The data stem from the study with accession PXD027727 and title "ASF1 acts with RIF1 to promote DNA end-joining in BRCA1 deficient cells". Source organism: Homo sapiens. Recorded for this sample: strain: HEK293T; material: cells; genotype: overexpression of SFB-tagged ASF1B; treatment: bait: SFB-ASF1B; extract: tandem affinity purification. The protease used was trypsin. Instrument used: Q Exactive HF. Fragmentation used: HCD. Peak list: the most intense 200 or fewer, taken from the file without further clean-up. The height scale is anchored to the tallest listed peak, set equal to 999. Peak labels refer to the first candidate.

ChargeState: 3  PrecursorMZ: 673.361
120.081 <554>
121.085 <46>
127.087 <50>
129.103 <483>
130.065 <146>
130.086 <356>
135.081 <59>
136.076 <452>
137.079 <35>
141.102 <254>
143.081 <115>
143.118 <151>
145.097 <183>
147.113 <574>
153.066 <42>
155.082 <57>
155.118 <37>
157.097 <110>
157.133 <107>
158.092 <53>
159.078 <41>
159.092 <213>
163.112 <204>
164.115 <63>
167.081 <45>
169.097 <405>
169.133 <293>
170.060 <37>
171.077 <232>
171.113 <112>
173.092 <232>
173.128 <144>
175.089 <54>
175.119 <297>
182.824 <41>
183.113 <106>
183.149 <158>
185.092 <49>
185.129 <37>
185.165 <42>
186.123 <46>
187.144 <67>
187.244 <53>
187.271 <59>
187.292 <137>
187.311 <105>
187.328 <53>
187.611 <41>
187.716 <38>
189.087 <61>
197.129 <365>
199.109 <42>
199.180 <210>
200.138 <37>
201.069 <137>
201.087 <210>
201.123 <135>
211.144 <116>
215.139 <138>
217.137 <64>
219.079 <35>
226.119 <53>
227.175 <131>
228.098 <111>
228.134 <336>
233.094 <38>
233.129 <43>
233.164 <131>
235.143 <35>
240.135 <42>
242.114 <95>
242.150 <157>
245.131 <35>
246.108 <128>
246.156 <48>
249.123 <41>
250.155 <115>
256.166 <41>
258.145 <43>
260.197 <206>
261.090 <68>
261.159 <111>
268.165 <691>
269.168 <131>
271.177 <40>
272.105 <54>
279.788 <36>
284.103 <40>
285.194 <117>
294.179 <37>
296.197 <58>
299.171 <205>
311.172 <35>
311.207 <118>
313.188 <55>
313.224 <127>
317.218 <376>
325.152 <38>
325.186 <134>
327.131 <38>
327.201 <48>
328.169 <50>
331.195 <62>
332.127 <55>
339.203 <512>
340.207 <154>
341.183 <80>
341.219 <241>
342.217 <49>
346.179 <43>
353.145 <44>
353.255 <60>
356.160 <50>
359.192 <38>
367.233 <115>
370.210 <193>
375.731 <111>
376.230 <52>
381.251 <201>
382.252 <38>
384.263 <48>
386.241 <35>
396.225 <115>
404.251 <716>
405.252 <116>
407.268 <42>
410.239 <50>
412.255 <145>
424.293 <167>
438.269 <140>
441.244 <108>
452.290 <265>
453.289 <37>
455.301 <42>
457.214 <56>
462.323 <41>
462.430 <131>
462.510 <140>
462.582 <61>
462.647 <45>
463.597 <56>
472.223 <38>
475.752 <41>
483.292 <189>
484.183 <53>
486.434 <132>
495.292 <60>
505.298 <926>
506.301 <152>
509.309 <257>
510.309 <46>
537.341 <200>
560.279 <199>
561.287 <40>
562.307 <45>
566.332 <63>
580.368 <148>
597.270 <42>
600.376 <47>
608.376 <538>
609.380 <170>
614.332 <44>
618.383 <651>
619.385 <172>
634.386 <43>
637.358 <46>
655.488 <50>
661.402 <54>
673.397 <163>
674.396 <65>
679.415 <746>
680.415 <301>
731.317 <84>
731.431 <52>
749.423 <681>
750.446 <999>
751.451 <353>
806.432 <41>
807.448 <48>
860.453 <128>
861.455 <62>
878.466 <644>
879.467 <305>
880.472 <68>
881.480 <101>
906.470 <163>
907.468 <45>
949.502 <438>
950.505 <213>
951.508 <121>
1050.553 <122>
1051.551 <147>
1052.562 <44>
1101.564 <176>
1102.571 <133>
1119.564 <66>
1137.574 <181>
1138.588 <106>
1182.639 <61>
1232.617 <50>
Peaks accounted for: 147.113: y1 +K | 260.197: y2 +L | 317.218: y3 +G | 404.251: y4 +S | 505.298: y5 +T | 618.383: y6 +L | 749.423: y7 +M | 878.466: y8 +E | 949.502: y9 +A | 1050.553: y10 +T | 1137.574: y11 +S | 169.097: b2 +AP | 268.165: b3 +V | 339.203: b4 +A | 452.290: b5 +I | 509.309: b6 +G | 608.376: b7 +V | 679.415: b8 +A | 750.446: b9 +A | 129.103: y1-H2O | 130.086: y1-NH3 | 386.241: y4-H2O | 600.376: y6-H2O | 860.453: y8-H2O | 1119.564: y11-H2O | 250.155: b3-H2O | 661.402: b8-H2O | 141.102: a2 | 311.207: a4 | 424.293: a5 | 143.081: int. AA | 143.118: int. VA-CO | 145.097: int. TA-CO | 155.082: int. TA-H2O | 157.097: int. GV | 157.133: int. AI-CO | 169.133: int. PV-CO | 171.077: int. ST-H2O | 171.113: int. VA | 173.092: int. TA | 185.129: int. AI | 187.144: int. LT-CO | 189.087: int. ST | 197.129: int. PV | 201.069: int. MS-H2O | 201.087: int. AE | 215.139: int. LT | 217.137: int. ML-CO | 219.079: int. MS | 228.098: int. TSG-H2O | 228.134: int. GVA | 233.094: int. EM-CO | 240.135: int. SGL-H2O | 242.150: int. AIG | 245.131: int. ML | 246.108: int. TSG | 258.145: int. SGL | 261.090: int. EM | 299.171: int. GVAA | 328.169: int. MLT-H2O | 332.127: int. AEM | 341.219: int. VAIG | 346.179: int. MLT | 359.192: int. LTSG | 381.251: int. PVAI | 438.269: int. PVAIG | 537.341: int. PVAIGV | 269.168: b3 M+1 | 340.207: b4 M+1 | 382.252: int. PVAI M+1 | 405.252: y4 M+1 | 453.289: b5 M+1 | 506.301: y5 M+1 | 510.309: b6 M+1 | 609.380: b7 M+1 | 619.385: y6 M+1 | 680.415: b8 M+1 | 751.451: b9 M+1 | 861.455: y8-H2O M+1 | 879.467: y8 M+1 | 880.472: y8 M+2 | 950.505: y9 M+1 | 951.508: y9 M+2 | 1051.551: y10 M+1 | 1052.562: y10 M+2
Assignment: APVAIGVAAMSTAEMLTSGLK (prob. 99%)
Bonds covered: 19 of 20; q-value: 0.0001; Protein: Eukaryotic translation initiation factor 2D (EIF2D, P41214); Location: 142-162; Order not shown by the fragments: A1-P2